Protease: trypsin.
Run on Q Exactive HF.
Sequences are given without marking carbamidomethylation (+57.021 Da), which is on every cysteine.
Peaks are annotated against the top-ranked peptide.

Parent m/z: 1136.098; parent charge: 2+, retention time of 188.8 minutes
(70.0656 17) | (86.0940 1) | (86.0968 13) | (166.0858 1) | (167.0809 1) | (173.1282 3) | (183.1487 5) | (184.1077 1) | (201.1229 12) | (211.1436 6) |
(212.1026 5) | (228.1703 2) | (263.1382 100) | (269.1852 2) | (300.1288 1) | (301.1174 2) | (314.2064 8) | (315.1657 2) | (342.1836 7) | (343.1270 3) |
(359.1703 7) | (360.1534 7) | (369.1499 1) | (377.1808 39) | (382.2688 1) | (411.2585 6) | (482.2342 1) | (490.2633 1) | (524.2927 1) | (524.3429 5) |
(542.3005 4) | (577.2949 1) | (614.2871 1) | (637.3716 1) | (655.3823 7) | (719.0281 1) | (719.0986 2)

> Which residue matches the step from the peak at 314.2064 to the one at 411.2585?
The match is proline (P): gap 97.0521, residue mass 97.0528.

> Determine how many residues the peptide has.
21 residues long.

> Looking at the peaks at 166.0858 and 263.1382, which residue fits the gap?
The interval measures 97.0524 and matches proline (P), residue mass 97.0528.

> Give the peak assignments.
166.09 y1, 263.14 y2, 377.18 y3, 490.26 y4, 577.29 y5, 201.12 b2, 314.21 b3, 411.26 b4, 524.34 b5, 655.38 b6, 359.17 y3-H2O, 360.15 y3-NH3, 637.37 b6-H2O, 173.13 a2, 183.15 internal-IP-CO, 184.11 internal-NP-CO, 211.14 internal-IP, 212.10 internal-NP, 300.13 internal-NNA, 315.17 internal-SIN, 342.18 internal-PIM, 70.07 Imm-P, 86.10 Imm-L/I

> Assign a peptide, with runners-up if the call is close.
SLIPIMPWGSSIINNASINPF [99%]

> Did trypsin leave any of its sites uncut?
No missed sites.

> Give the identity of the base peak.
What appears at m/z 263.1382 is y2, namely the last 2 residues (PF), charge 1+.

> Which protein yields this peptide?
Glucose and ribitol dehydrogenase (CNAG_00984, J9VLN0), residues 182 to 202.